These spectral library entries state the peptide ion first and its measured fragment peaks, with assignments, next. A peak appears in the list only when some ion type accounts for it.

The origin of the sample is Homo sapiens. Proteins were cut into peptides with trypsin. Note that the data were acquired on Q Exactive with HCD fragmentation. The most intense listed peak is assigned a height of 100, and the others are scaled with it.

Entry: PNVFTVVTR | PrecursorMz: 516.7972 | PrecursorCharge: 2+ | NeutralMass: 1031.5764
# M/Z|Abund|Ion
935.530|42|y8
821.492|38|y7
722.422|67|y6
575.353|50|y5
474.306|14|y4
375.235|12|y3
311.173|29|b3
283.178|7|a3
259.141|7|y2-NH3
212.104|100|b2
184.109|16|a2
175.120|13|y1
120.081|9|immonium F
Confidence: 99%

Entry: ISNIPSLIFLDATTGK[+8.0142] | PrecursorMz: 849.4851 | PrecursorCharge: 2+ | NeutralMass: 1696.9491
# M/Z|Abund|Ion
1270.714|100|y12
1253.691|5|y12-NH3
1173.668|12|y11
973.532|9|y9
860.466|18|y8
713.386|10|y7
671.413|5|internal PSLIFL
635.859|5|y12++
600.309|12|y6
485.285|10|y5
428.249|14|b4
411.262|7|internal IPSL
400.257|28|a4
315.167|65|b3
298.179|5|internal IPS
297.156|29|b3-H2O
287.172|5|a3
280.166|6|internal IPS-H2O
202.083|9|internal SN
201.124|7|b2
185.092|8|internal PS
183.113|8|b2-H2O
173.129|6|a2
137.117|6|y1-H2O
120.081|9|immonium F
Confidence: 99%

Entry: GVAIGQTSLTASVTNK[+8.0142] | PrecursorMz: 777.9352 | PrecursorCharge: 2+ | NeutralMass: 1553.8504
# M/Z|Abund|Ion
1327.730|6|y13
1214.651|65|y12
1196.623|8|y12-H2O
1157.613|11|y11
1029.567|34|y10
928.521|33|b10
841.488|16|y8
728.405|22|y7
627.360|13|y6
570.307|7|y11-H2O++
556.321|17|y5
370.216|22|y3
341.219|8|b4
313.225|15|a4
269.171|6|y2
230.114|10|internal QT
228.135|100|b3
185.129|9|internal AI
157.134|20|internal AI-CO
157.098|41|b2
155.128|7|y1
137.117|9|y1-H2O
129.103|18|a2
101.072|12|immonium Q
Confidence: 99%

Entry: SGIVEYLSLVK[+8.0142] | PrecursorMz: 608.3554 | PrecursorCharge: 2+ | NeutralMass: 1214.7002
# M/Z|Abund|Ion
958.572|56|y8
859.505|63|y7
730.460|52|y6
567.392|21|y5
454.311|24|y4
392.182|13|internal VEY
367.279|18|y3
357.215|14|b4
277.155|12|internal YL
258.145|100|b3
254.196|23|y2
229.119|21|internal VE
201.124|33|internal LS
171.113|13|internal GI
155.127|30|y1
136.076|49|immonium Y
Confidence: 99%